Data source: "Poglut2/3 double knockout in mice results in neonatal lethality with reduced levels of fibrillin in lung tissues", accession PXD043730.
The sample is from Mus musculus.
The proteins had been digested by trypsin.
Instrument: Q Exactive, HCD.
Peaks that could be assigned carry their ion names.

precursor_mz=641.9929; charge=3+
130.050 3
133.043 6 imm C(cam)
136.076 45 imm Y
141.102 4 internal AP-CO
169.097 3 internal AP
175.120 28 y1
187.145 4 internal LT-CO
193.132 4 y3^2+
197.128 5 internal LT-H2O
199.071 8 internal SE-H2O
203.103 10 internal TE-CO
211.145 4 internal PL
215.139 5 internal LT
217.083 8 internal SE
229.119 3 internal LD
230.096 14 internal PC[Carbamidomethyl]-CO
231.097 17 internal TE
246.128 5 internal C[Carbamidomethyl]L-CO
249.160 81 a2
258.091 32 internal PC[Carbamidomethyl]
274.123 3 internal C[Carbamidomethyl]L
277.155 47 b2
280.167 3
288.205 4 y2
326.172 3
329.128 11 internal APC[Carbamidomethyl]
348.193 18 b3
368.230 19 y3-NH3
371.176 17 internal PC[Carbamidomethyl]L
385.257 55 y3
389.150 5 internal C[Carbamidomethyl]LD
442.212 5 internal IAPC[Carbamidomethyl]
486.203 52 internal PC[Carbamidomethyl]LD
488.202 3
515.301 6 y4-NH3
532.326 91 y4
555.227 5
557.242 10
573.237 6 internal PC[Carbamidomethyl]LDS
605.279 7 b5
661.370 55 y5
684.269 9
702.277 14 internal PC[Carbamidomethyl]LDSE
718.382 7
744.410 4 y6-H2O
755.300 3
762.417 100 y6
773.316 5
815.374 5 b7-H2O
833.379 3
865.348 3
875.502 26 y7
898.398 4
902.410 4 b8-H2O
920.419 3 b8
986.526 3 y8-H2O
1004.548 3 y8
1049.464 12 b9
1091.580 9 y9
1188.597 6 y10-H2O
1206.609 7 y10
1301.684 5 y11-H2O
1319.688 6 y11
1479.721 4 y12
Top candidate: YIAPC[Carbamidomethyl]LDSELTEFPLR - very high, 99%
PTMs: carbamidomethylation on C5; Monoisotopic mass: 1922.9448 Da; Precursor mass error: +6.3 ppm; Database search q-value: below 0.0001; Precursor neutral mass: 1922.957 Da